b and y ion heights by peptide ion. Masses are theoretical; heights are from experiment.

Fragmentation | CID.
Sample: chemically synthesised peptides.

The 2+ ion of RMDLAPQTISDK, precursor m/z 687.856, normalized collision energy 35
262.140,100 = y2;288.149,47 = b2;346.185,1 = y6^2;349.172,345 = y3;394.711,13 = y7^2;403.176,503 = b3;406.708,2 = b7^2;430.230,1 = y8^2;
457.232,77 = b8^2;462.256,142 = y4;513.774,5 = b9^2;516.260,258 = b4;544.285,1 = y10^2;557.290,64 = b10^2;563.304,171 = y5;587.297,999 = b5;
614.803,9 = b11^2;684.350,1 = b6;788.415,577 = y7;812.408,297 = b7;859.452,127 = y8;913.456,276 = b8;972.536,532 = y9;1026.540,574 = b9;
1087.563,51 = y10;1113.572,215 = b10;1218.604,46 = y11;1228.599,475 = b11

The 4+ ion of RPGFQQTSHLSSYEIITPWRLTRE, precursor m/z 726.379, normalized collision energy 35
225.470,2 = y5^3;254.161,9 = b2;259.650,1 = y4^2;293.658,6 = b5^2;304.162,1 = y2;311.183,3 = b3;337.701,1 = y5^2;347.174,1 = b9^3;
353.530,1 = y8^3;357.688,8 = b6^2;384.868,2 = b10^3;391.224,1 = y9^3;405.209,5 = y3;408.212,11 = b7^2;442.890,16 = b12^3;451.728,9 = b8^2;
458.251,14 = b4;479.267,11 = y7^2;497.244,49 = b13^3;518.293,30 = y4;520.257,177 = b9^2;529.791,20 = y8^2;540.258,3 = b14^3;555.298,4 = y13^3;
576.799,93 = b10^2;584.309,5 = y14^3;586.310,59 = b5;586.333,59 = y9^2;620.315,47 = b11^2;622.004,6 = y15^3;642.875,105 = y10^2;649.330,12 = b17^3;
663.831,22 = b12^2;667.690,94 = y16^3;674.394,8 = y5;681.681,5 = b18^3;696.701,18 = y17^3;707.396,69 = y11^2;714.368,36 = b6;730.383,2 = y18^3;
743.708,3 = b19^3;745.363,14 = b13^2;788.928,136 = y12^2;795.741,20 = b20^3;809.884,135 = b14^2;815.416,50 = b7;815.756,50 = y20^3;832.444,224 = y13^2;
833.436,88 = b21^3;860.474,11 = y6;864.778,9 = y21^3;866.426,72 = b15^2;875.960,999 = y14^2;883.786,14 = y22^3;902.448,151 = b8;919.152,21 = b23^3;
932.502,422 = y15^2;957.526,5 = y7;973.492,7 = b17^2;1001.031,106 = y16^2;1039.507,31 = b9;1044.547,54 = y17^2;1058.574,3 = y8;1095.071,24 = y18^2;
1152.591,5 = b10;1159.100,7 = y19^2;1171.658,1 = y9;1223.130,1 = y20^2;1239.623,1 = b11;1249.651,1 = b21^2;1284.742,1 = y10;1296.664,1 = y21^2;
1326.655,1 = b12

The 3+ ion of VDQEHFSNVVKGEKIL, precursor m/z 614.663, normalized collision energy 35
187.144,16 = y3^2;215.103,35 = b2;245.186,78 = y2;280.176,14 = y5^2;343.161,55 = b3;344.224,80 = y6^2;373.281,28 = y3;393.758,61 = y7^2;
422.185,12 = b7^2;443.292,56 = y8^2;472.204,61 = b4;479.207,107 = b8^2;500.314,63 = y9^2;502.324,148 = y4;528.741,230 = b9^2;543.830,390 = y10^2;
559.345,491 = y5;578.275,148 = b10^2;617.364,6 = y11^2;642.323,20 = b11^2;670.833,44 = b12^2;685.893,469 = y12^2;687.440,460 = y6;735.355,253 = b13^2;
750.414,198 = y13^2;756.331,99 = b6;786.508,138 = y7;799.402,999 = b14^2;814.444,167 = y14^2;843.363,64 = b7;855.944,789 = b15^2;871.957,179 = y15^2;
885.577,20 = y8;957.406,151 = b8;999.620,16 = y9;1056.474,222 = b9;1086.652,13 = y10;1155.543,154 = b10;1233.720,2 = y11;1283.638,19 = b11;
1340.659,4 = b12;1370.779,6 = y12;1469.702,4 = b13

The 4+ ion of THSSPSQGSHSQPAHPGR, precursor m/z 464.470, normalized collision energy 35
156.089,1 = y4^3;165.100,23 = y3^2;175.119,52 = y1;207.093,1 = b4^2;212.119,1 = y6^3;232.140,26 = y2;233.630,40 = y4^2;239.114,308 = b2;
255.619,12 = b5^2;269.148,6 = y5^2;283.816,1 = y8^3;299.135,14 = b6^2;317.675,76 = y6^2;326.146,44 = b3;329.193,420 = y3;329.502,420 = y9^3;
336.149,3 = b10^3;358.513,29 = y10^3;363.164,9 = b7^2;377.520,44 = y11^3;381.704,6 = y7^2;391.675,14 = b8^2;407.846,15 = b12^3;413.178,47 = b4;
420.206,32 = y12^3;425.220,73 = y8^2;435.191,117 = b9^2;440.197,46 = b13^3;449.217,156 = y13^3;466.252,13 = y4;481.568,999 = y14^3;493.749,71 = y9^2;
503.720,127 = b10^2;509.563,176 = b15^3;510.578,454 = y15^3;537.289,56 = y5;539.589,594 = y16^3;547.237,8 = b11^2;565.776,192 = y11^2;585.275,9 = y17^3;
597.263,15 = b6;611.266,150 = b12^2;629.805,41 = y12^2;634.342,81 = y6;659.792,2 = b13^2;673.321,92 = y13^2;695.311,161 = b14^2;721.848,228 = y14^2;
725.321,5 = b7;762.401,3 = y7;765.364,8 = y15^2;782.343,7 = b8;812.367,1 = b16^2;849.433,7 = y8;869.375,6 = b9;1006.434,1 = b10;
1221.524,1 = b12

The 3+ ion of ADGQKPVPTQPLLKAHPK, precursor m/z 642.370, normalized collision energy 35
187.071,11 = b2;191.116,4 = y3^2;244.093,159 = b3;244.166,159 = y2;299.153,11 = b6^2;347.224,11 = y6^2;348.687,2 = b7^2;372.151,85 = b4;
381.224,36 = y3;397.214,32 = b8^2;447.738,44 = b9^2;452.262,454 = y4;452.292,454 = y8^2;500.246,59 = b5;511.767,59 = b10^2;516.322,37 = y9^2;
560.293,57 = b11^2;580.357,781 = y5;597.299,64 = b6;615.372,603 = y11^2;616.835,138 = b12^2;664.906,35 = y12^2;673.377,27 = b13^2;693.441,141 = y6;
696.367,273 = b7;713.432,999 = y13^2;737.425,40 = b14^2;772.943,54 = b15^2;777.480,196 = y14^2;793.420,24 = b8;806.525,64 = y7;841.473,520 = b16^2;
841.509,520 = y15^2;870.020,97 = y16^2;889.999,51 = b17^2;894.468,74 = b9;903.577,670 = y8;927.533,25 = y17^2;1022.527,216 = b10;1031.636,23 = y9;
1119.579,7 = b11;1132.684,11 = y10;1229.736,29 = y11;1232.663,14 = b12;1328.805,2 = y12;1345.747,14 = b13;1544.880,1 = b15

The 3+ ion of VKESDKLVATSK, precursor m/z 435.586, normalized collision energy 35
147.113,14 = y1;203.618,1 = y4^2;222.626,1 = b4^2;228.171,83 = b2;234.145,26 = y2;253.153,10 = y5^2;280.140,2 = b5^2;309.695,81 = y6^2;
335.193,78 = y3;344.187,49 = b6^2;357.213,49 = b3;373.742,132 = y7^2;400.729,231 = b7^2;406.230,351 = y4;431.256,3 = y8^2;444.245,10 = b4;
450.263,99 = b8^2;474.772,127 = y9^2;485.782,31 = b9^2;505.298,365 = y5;536.306,22 = b10^2;539.293,999 = y10^2;559.272,98 = b5;579.822,34 = b11^2;
603.340,408 = y11^2;618.382,140 = y6;687.367,148 = b6;746.477,9 = y7;800.451,28 = b7;861.504,4 = y8;899.520,4 = b8;948.536,4 = y9;
970.557,2 = b9;1071.604,1 = b10;1077.579,3 = y10

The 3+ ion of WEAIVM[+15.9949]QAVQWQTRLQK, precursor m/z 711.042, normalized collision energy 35
275.171,2 = y2;316.129,69 = b2;323.206,4 = y5^2;387.166,64 = b3;387.235,64 = y6^2;388.255,18 = y3;480.275,7 = y7^2;500.250,30 = b4;
544.304,32 = y8^2;544.357,32 = y4;599.319,25 = b5;629.357,19 = y10^2;645.404,28 = y5;693.386,128 = y11^2;746.354,15 = b6;766.904,114 = y12^2;
773.463,35 = y6;816.438,355 = y13^2;872.980,236 = y14^2;908.499,999 = y15^2;945.450,21 = b8;959.542,8 = y7;973.020,148 = y16^2;1044.518,4 = b9;
1087.601,4 = y8;1172.577,3 = b10;1186.669,3 = y9;1257.706,2 = y10;1358.656,1 = b11;1486.715,1 = b12;1532.800,1 = y12

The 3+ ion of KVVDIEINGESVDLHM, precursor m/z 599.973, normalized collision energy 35
228.171,48 = b2;258.118,20 = y4^2;278.179,11 = b5^2;287.117,154 = y2;307.652,21 = y5^2;327.239,99 = b3;342.700,33 = b6^2;351.168,106 = y6^2;
399.242,113 = b7^2;400.201,308 = y3;415.689,172 = y7^2;442.266,162 = b4;444.200,112 = y8^2;456.263,376 = b8^2;484.774,231 = b9^2;501.221,194 = y9^2;
515.228,709 = y4;549.295,438 = b10^2;555.350,500 = b5;557.763,281 = y10^2;592.812,147 = b11^2;614.297,512 = y5;622.285,274 = y11^2;642.346,287 = b12^2;
678.827,43 = y12^2;684.393,459 = b6;699.859,97 = b13^2;701.329,999 = y6;736.340,74 = y13^2;756.401,317 = b14^2;785.875,92 = y14^2;797.477,331 = b7;
824.931,815 = b15^2;830.371,154 = y7;835.409,75 = y15^2;887.393,256 = y8;911.520,148 = b8;968.541,72 = b9;1001.436,127 = y9;1097.584,58 = b10;
1114.520,14 = y10;1184.616,24 = b11;1243.562,2 = y11;1283.684,2 = b12

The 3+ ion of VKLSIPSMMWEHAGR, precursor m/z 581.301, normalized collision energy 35
171.131,1 = b3^2;175.119,2 = y1;220.622,7 = y4^2;228.171,73 = b2;232.140,6 = y2;271.189,4 = b5^2;285.143,2 = y5^2;303.178,14 = y3;
319.715,1 = b6^2;341.255,34 = b3;363.231,1 = b7^2;378.183,18 = y6^2;428.287,12 = b4;440.236,42 = y4;443.703,12 = y7^2;494.272,4 = b9^2;
509.223,10 = y8^2;541.371,70 = b5;569.279,61 = y5;601.266,455 = y10^2;638.424,4 = b6;651.833,1 = b11^2;657.808,87 = y11^2;701.324,235 = y12^2;
720.362,6 = b12^2;725.456,5 = b7;755.358,38 = y6;757.866,999 = y13^2;784.392,3 = b14^2;856.496,12 = b8;886.399,17 = y7;987.537,9 = b9;
1017.439,6 = y8;1104.471,5 = y9;1173.616,3 = b10;1201.524,28 = y10;1302.658,3 = b11

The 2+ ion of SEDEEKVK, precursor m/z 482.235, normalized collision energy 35
147.113,59 = y1;217.082,293 = b2;246.181,68 = y2;252.163,4 = y4^2;332.109,187 = b3;359.648,29 = b6^2;374.198,500 = y6^2;374.276,500 = y3;
438.719,168 = y7^2;461.151,170 = b4;503.319,178 = y4;590.194,94 = b5;632.361,227 = y5;718.289,51 = b6;747.388,999 = y6;817.357,228 = b7;
876.431,7 = y7

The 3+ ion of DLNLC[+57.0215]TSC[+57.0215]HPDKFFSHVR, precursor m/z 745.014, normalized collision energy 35
229.118,31 = b2;249.643,2 = y4^2;274.187,9 = y2;323.177,4 = y5^2;343.161,93 = b3;396.711,7 = y6^2;411.246,29 = y3;456.245,62 = b4;
460.759,43 = y7^2;498.278,33 = y4;518.272,12 = y8^2;551.226,8 = b9^2;566.799,106 = y9^2;599.753,12 = b10^2;616.276,21 = b5;635.328,59 = y10^2;
645.347,52 = y5;657.266,24 = b11^2;715.343,100 = y11^2;717.324,58 = b6;721.314,32 = b12^2;758.859,172 = y12^2;792.415,56 = y6;794.848,18 = b13^2;
804.356,4 = b7;809.383,443 = y13^2;868.382,19 = b14^2;889.398,999 = y14^2;920.510,30 = y7;945.941,465 = y15^2;964.386,19 = b8;1002.962,470 = y16^2;
1029.962,31 = b17^2;1035.537,4 = y8;1059.504,3 = y17^2;1101.445,28 = b9;1132.590,27 = y9;1198.498,1 = b10;1269.649,4 = y10;1313.525,12 = b11;
1429.679,2 = y11;1441.620,2 = b12;1588.688,1 = b13

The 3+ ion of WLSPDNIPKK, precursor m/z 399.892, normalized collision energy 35
147.113,9 = y1;186.634,14 = y3^2;243.176,6 = y4^2;275.208,3 = y2;300.171,248 = b2;300.197,248 = y5^2;357.711,12 = y6^2;372.261,225 = y3;
387.203,22 = b3;406.237,79 = y7^2;449.753,999 = y8^2;484.255,2 = b4;485.345,13 = y4;506.295,253 = y9^2;526.282,46 = b9^2;599.282,28 = b5;
599.388,28 = y5;713.325,25 = b6;714.414,13 = y6;811.467,10 = y7;826.409,1 = b7;898.499,1 = y8

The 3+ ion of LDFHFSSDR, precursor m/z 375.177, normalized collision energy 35
145.577,1 = y2^2;175.119,348 = y1;189.093,4 = y3^2;229.118,169 = b2;257.126,30 = b4^2;290.146,15 = y2;306.143,56 = y5^2;330.661,20 = b5^2;
376.187,1 = b3;377.178,1 = y3;417.693,1 = b7^2;448.206,802 = y7^2;464.210,114 = y4;475.206,27 = b8^2;505.720,999 = y8^2;513.246,39 = b4;
611.278,116 = y5;660.314,1 = b5;747.346,1 = b6;748.337,3 = y6

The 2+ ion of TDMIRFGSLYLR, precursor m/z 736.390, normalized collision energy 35
217.082,5 = b2;288.203,5 = y2;348.122,12 = b3;411.202,1 = b7^2;428.240,1 = y7^2;451.266,8 = y3;454.718,1 = b8^2;461.206,4 = b4;
506.290,12 = y8^2;511.260,3 = b9^2;562.832,13 = y9^2;564.350,9 = y4;592.792,3 = b10^2;617.308,23 = b5;628.353,999 = y10^2;649.334,2 = b11^2;
651.382,13 = y5;685.866,10 = y11^2;708.404,54 = y6;764.376,4 = b6;821.397,5 = b7;855.472,111 = y7;908.429,9 = b8;1011.573,1 = y8;
1021.514,35 = b9;1124.657,1 = y9;1184.577,44 = b10;1255.698,1 = y10;1297.661,45 = b11